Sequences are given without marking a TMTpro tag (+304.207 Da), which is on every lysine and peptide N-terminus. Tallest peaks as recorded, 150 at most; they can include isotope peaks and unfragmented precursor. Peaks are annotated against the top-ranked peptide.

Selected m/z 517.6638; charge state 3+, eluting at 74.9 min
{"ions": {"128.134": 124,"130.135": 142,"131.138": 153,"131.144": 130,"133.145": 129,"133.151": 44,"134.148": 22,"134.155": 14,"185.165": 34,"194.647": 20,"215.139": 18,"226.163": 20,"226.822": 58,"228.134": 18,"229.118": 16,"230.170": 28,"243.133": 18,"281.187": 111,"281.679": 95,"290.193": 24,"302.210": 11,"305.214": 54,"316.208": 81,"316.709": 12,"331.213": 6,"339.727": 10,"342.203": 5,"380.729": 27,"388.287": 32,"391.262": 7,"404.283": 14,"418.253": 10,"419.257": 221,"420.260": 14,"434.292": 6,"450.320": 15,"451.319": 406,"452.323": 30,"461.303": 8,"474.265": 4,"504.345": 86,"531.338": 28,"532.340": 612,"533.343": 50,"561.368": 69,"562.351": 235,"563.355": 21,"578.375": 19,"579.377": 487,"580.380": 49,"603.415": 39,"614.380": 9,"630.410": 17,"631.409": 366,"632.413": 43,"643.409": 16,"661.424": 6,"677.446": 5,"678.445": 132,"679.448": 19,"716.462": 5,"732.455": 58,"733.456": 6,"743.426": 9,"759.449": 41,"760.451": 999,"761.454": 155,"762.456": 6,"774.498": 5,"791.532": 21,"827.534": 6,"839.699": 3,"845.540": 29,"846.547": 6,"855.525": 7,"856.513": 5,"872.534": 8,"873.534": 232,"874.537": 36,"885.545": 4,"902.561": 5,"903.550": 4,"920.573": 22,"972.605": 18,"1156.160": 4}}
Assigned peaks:
* 128.134 = reporter
* 130.135 = reporter
* 131.138 = reporter
* 131.144 = reporter
* 133.145 = reporter
* 133.151 = reporter
* 134.148 = reporter
* 134.155 = reporter
* 215.139 = int(EL-CO)
* 226.163 = y1++
* 228.134 = int(VQ)
* 229.118 = int(VE)
* 243.133 = int(EL)
* 281.679 = y2-NH3++
* 290.193 = y2++
* 305.214 = intact tag
* 331.213 = y3-NH3++
* 339.727 = y3++
* 342.203 = int(LVE)
* 391.262 = a1
* 419.257 = b1
* 420.260 = b1 13C
* 434.292 = y1-NH3
* 451.319 = y1
* 452.323 = y1 13C
* 504.345 = a2
* 532.340 = b2
* 533.343 = b2 13C
* 561.368 = y2-H2O
* 562.351 = y2-NH3
* 563.355 = y2-NH3 13C
* 579.377 = y2
* 580.380 = y2 13C
* 603.415 = a3
* 614.380 = b3-NH3
* 631.409 = b3
* 632.413 = b3 13C
* 661.424 = y3-NH3
* 678.445 = y3
* 679.448 = y3 13C
* 732.455 = a4
* 733.456 = a4 13C
* 743.426 = b4-NH3
* 760.451 = b4
* 761.454 = b4 13C
* 762.456 = b4 13C2
* 774.498 = y4-NH3
* 791.532 = y4
* 845.540 = a5
* 846.547 = a5 13C
* 855.525 = b5-H2O
* 856.513 = b5-NH3
* 873.534 = b5
* 874.537 = b5 13C
* 902.561 = y5-H2O
* 903.550 = y5-NH3
* 920.573 = y5
* 972.605 = b6
Putative peptide: NLVELVQK
Probability: 0.99
Modifications: only the fixed ones | Chemical formula: C58[13C]14H125N13[15N]4O19 | Theoretical neutral mass: 1549.9689 Da | Intensity explained: 90% | Cleavages seen: 7 of 7 | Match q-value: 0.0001 | Residues the ladder does not order: none

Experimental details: The enzyme used for digestion was trypsin. Acquired on Orbitrap Fusion Lumos.